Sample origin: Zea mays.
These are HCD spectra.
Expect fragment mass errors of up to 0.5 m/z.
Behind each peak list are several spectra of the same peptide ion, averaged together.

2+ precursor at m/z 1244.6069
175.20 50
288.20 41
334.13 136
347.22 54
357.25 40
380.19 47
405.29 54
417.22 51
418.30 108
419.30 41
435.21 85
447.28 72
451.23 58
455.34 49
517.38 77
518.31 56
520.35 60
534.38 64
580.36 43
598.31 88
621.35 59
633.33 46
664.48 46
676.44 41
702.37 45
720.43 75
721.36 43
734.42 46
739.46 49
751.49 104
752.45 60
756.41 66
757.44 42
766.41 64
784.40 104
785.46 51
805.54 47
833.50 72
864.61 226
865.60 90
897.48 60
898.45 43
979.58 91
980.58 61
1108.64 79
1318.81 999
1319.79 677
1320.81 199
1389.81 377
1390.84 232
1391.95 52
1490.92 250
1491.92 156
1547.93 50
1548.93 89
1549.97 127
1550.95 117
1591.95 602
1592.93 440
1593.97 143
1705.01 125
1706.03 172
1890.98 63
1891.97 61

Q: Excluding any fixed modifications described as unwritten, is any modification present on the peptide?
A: Yes. Modification list: oxidation on M5.

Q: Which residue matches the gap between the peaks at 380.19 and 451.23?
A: Taking the difference yields 71.04, in agreement with alanine (A), residue mass 71.04.

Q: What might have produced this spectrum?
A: YTDAM[Oxidation]WITTAPIEDISFVAATR (confidence 99%)

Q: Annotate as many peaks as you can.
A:
175.20	y1+ +R
347.22	y3+ +AT
418.30	y4+ +A
517.38	y5+ +V
664.48	y6+ +F
751.49	y7+ +S
864.61	y8+ +I
979.58	y9+ +D
1108.64	y10+ +E
1318.81	y12+ +PI
1389.81	y13+ +A
1490.92	y14+ +T
1591.95	y15+ +T
1705.01	y16+ +I
1890.98	y17+ +W
380.19	b3+ +YTD
451.23	b4+ +A
598.31	b5+ +M[Oxidation]
784.40	b6+ +W
897.48	b7+ +I
734.42	y7-NH3+
580.36	b5-H2O+
766.41	b6-H2O+
756.41	a6+
419.30	y4+ iso1
752.45	y7+ iso1
785.46	b6+ iso1
865.60	y8+ iso1
898.45	b7+ iso1
1319.79	y12+ iso1
1390.84	y13+ iso1
1491.92	y14+ iso1
1592.93	y15+ iso1
1891.97	y17+ iso1

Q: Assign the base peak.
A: Identity of m/z 1318.81: y12+ - the last 12 residues (PIEDISFVAATR), charge 1+.

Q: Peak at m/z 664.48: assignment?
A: At m/z 664.48 the ion is y6+, which denotes the last 6 residues (FVAATR), charge 1+.

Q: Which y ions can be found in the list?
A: y1, y3, y4, y5, y6, y7, y8, y9, y10, y12, y13, y14, y15, y16 and y17.

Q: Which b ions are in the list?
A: b3, b4, b5, b6 and b7.